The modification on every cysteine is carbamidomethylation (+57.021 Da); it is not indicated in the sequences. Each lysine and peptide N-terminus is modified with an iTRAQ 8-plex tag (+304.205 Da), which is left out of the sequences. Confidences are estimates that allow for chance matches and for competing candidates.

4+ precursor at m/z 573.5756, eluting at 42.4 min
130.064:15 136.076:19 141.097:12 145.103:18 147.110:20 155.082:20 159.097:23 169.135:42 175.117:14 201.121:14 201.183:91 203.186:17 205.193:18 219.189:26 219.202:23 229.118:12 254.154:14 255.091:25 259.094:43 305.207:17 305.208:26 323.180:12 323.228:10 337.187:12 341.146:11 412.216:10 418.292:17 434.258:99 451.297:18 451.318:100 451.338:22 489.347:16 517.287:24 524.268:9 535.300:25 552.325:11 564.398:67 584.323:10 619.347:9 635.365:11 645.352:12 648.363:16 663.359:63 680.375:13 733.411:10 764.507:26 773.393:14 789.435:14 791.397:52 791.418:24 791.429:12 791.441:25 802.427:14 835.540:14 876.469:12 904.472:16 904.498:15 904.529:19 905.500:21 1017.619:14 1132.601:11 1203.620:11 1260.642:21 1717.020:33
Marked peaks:
451.318	y1 +K
564.398	y2 +L
764.507	y4 +SL
835.540	y5 +A
434.258	b1 +E
535.300	b2 +T
663.359	b3 +Q
791.418	b4 +Q
904.498	b5 +L
1132.601	b7 +LD
1260.642	b9 +AG
517.287	b2-H2O
645.352	b3-H2O
773.393	b4-H2O
635.365	a3
341.146	int DAGP
ID: ETQQLLDAGPVASLLK
Confidence: 99%
Calculated mass: 2290.3358 Da
Error: -27.2 ppm
Backbone bonds with an ion: 11 of 15
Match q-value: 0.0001
Protein: CAF17 C-terminal domain-containing protein (Ahy_B05g079077, A0A444Z8X5)
Protein positions: 30-45
Organism: Arachis hypogaea
Neutral mass: 2290.273 Da
Order taken from the database: L6-D7, A8-G9, P10-V11, S13-L14

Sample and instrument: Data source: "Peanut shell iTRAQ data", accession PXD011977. The analysed material came from Arachis hypogaea. Recorded for this sample: run type: fraction series; material: shell; extract: high-pH reversed-phase peptide fraction; itraq channels: mixed treatment conditions. Peptides were generated by digestion with trypsin. These spectra were measured on TripleTOF 5600.